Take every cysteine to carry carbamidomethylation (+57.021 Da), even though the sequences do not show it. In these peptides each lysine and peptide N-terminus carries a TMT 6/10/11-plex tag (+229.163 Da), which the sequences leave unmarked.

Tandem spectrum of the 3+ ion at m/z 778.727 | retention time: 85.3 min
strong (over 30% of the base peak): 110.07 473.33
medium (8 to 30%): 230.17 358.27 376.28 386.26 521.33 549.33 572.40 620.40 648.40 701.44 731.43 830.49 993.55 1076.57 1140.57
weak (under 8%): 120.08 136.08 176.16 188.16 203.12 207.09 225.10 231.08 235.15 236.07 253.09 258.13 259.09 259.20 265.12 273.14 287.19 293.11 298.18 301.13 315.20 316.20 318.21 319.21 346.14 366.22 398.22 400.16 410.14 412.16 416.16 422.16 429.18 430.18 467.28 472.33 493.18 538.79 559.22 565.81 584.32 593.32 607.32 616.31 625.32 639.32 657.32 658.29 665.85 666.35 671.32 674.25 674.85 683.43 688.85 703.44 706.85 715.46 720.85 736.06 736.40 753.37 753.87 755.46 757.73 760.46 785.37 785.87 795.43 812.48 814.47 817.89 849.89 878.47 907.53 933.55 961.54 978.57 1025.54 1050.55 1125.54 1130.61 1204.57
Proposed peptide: GVYVM(+15.99)M(+15.99)FDHYEEVPK
Confidence in the match: 99%
Mods: oxidation on M5 and oxidation on M6
Intensity explained: 76%
Source protein: Elongation factor G (fusA, B8G1W3)
Residues: 665-679
Order not fixed by the main ion series: M6-D8
Peak identities:
  110.07 immonium H
  120.08 immonium F
  136.08 immonium Y
  225.10 internal DH-28
  230.17 tag ion
  253.09 internal DH
  259.09 internal EE
  259.20 a1
  265.12 internal YE-28
  273.14 internal HY-28
  287.19 b1
  293.11 internal YE
  301.13 internal HY
  358.27 a2
  376.28 y1
  386.26 b2
  400.16 internal FDH
  410.14 internal M(+15.99)FD
  412.16 internal HYE-18
  416.16 internal DHY
  422.16 internal YEE
  430.18 internal HYE
  473.33 y2
  521.33 a3
  549.33 b3
  559.22 internal HYEE
  565.81 y7^2
  572.40 y3
  620.40 a4
  648.40 b4
  671.32 b9^2
  683.43 y4-18
  701.44 y4
  731.43 b5-64
  795.43 b5
  812.48 y5-18
  830.49 y5
  878.47 b6-64
  993.55 y6
  1025.54 b7-64
  1130.61 y7
  1140.57 b8-64
  1204.57 b8

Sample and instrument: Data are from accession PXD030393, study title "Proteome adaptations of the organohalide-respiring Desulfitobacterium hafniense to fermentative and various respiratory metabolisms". Sample species: Desulfitobacterium hafniense DCB-2. Experimental condition: strain: DCB-2; material: cells; extract: OFF-Gel peptide fraction; fraction: 02. Digestion: trypsin. Instrument: Orbitrap Fusion Lumos; fragmentation: HCD.